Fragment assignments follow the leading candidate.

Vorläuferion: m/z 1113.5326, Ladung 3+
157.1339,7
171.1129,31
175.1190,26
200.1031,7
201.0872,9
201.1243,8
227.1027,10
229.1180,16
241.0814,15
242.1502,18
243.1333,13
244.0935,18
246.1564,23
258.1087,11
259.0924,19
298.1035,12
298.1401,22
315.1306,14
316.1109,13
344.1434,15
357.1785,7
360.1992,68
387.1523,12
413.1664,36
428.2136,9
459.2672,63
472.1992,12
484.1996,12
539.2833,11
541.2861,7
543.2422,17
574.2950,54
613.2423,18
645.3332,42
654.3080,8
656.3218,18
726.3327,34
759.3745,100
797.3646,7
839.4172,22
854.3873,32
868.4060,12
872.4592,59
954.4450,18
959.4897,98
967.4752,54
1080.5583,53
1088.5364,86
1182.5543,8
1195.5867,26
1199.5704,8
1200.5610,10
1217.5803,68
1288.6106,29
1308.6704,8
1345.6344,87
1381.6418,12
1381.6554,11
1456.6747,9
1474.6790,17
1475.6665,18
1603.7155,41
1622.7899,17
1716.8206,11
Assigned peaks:
| m/z | ion |
|---|---|
| 759.3745 | y7 |
| 959.4897 | y9 |
| 1345.6344 | y13 |
| 1088.5364 | y10 |
| 360.1992 | y3 |
| 1217.5803 | y11 |
| 459.2672 | y4 |
| 872.4592 | y8 |
| 967.4752 | b10 |
| 574.2950 | y5 |
| 1080.5583 | b11 |
| 645.3332 | y6 |
| 1603.7155 | y15 |
| 413.1664 | internal PEAD |
| 854.3873 | b9 |
| 171.1129 | b2 |
| 1288.6106 | y12 |
| 175.1190 | y1 |
| 1195.5867 | b12 |
| 246.1564 | y2 |
| 298.1401 | internal APE |
| 259.0924 | internal EE |
| 244.0935 | internal DQ |
| 242.1502 | b3 |
| 1622.7899 | b16 |
| 1474.6790 | y14 |
| 229.1180 | internal ID |
| 241.0814 | internal EE-H2O |
| 344.1434 | internal DLD |
| 315.1306 | internal DQA |
| 243.1333 | internal EL |
| 387.1523 | internal EADA |
| 539.2833 | b6 |
| 258.1087 | internal ADA |
| 227.1027 | internal PE |
| 1200.5610 | y11-NH3 |
| 201.0872 | internal EA |
| 428.2136 | internal LDQA |
| 1456.6747 | y14-H2O |
| 1308.6704 | b13 |
| 201.1243 | internal SL |
| 654.3080 | b7 |
| 1199.5704 | y11-H2O |
| 357.1785 | internal LDQ |
| 200.1031 | internal QA |
Ranking:
  VAAPEADAELIDLDQAIEEGAEESLNADVNAR | very strong
PTMs: none
Formula: C139H224N38O57
Calculated mass: 3337.5798 Da
Error: -1.1 ppm
Order taken from the database: V1-A2, P4-A6, A8-E9, D14-A16

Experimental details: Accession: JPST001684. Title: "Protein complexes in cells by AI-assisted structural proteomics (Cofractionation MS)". Sample origin: Bacillus subtilis subsp. subtilis str. 168. Experimental condition: strain: 168. Protease used: trypsin. For these measurements the instrument was Q Exactive.